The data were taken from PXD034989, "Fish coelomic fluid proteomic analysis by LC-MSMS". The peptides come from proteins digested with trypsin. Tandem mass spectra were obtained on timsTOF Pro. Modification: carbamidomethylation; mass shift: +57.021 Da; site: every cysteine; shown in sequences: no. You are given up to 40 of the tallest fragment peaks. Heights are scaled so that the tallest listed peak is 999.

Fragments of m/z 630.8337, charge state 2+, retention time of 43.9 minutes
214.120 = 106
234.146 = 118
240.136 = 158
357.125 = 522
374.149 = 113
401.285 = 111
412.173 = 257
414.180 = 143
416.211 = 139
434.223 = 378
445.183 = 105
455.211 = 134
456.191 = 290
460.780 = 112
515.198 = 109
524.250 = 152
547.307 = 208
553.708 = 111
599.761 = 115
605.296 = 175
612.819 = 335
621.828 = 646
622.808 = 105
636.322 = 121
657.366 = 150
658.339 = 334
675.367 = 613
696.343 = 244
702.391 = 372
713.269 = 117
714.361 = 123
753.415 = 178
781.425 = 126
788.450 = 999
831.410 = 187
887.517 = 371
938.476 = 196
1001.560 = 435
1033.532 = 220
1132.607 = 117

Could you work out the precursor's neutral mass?
Evaluating 2 × (m/z − 1.00728) gives 1259.653 Da.

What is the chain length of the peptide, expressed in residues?
Residues: 11.

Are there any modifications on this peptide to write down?
Negative.

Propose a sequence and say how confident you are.
QMNVIQIEASK
Estimated probability: 99%

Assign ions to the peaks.
internal-NV at 214.120, y2 at 234.146, b3-NH3 at 357.125, b3 at 374.149, y4-H2O at 416.211, y4 at 434.223, b4-H2O at 455.211, b4-NH3 at 456.191, y5 at 547.307, precursor-H2O(2+) at 621.828, y6-NH3 at 658.339, y6 at 675.367, b6-H2O at 696.343, b6 at 714.361, y7 at 788.450, y8 at 887.517, b8-H2O at 938.476, y9 at 1001.560, y10 at 1132.607

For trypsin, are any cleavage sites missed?
None were missed.

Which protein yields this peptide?
B30.2/SPRY domain-containing protein (A0A673X401, Salmo trutta), residues 183 to 193; it is shared, with other genes numbering 2.